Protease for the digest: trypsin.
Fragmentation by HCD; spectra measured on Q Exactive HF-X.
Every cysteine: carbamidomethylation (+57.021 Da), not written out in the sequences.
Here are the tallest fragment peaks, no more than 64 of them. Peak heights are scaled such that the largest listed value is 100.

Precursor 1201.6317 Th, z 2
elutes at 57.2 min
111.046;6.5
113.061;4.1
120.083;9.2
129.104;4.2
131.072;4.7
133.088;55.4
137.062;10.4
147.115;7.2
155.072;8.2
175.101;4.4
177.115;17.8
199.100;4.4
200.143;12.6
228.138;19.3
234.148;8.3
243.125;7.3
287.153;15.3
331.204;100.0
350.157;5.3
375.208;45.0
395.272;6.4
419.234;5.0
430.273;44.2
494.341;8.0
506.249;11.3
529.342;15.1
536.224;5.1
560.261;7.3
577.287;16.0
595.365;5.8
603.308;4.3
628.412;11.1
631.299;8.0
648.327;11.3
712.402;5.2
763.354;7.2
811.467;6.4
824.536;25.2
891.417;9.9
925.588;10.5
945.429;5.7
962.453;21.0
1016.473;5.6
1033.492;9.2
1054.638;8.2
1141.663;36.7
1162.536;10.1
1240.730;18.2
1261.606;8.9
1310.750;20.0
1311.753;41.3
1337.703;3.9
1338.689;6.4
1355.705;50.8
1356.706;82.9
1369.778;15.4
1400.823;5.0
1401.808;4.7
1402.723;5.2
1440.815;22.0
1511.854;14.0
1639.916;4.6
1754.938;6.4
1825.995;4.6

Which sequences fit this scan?
NIFMAADQAAEVSETPVVVVPSK
Estimated probability: 99%

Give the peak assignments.
imm(F)	120.083
y1-H2O	129.104
y1	147.115
a2	200.143
b2	228.138
y2	234.148
y3	331.204
int. FMA	350.157
b3	375.208
int. PVVV	395.272
y4	430.273
int. PVVVV	494.341
b4	506.249
y5	529.342
b5-NH3	560.261
b5	577.287
y6	628.412
b6-NH3	631.299
b6	648.327
y14-NH3++	712.402
b7	763.354
y8	824.536
b8	891.417
y9	925.588
b9-NH3	945.429
b9	962.453
b10-NH3	1016.473
b10	1033.492
y10	1054.638
y11	1141.663
b11	1162.536
y12	1240.730
b12	1261.606
y13	1369.778
y14	1440.815
y15	1511.854
y16	1639.916
y17	1754.938
y18	1825.995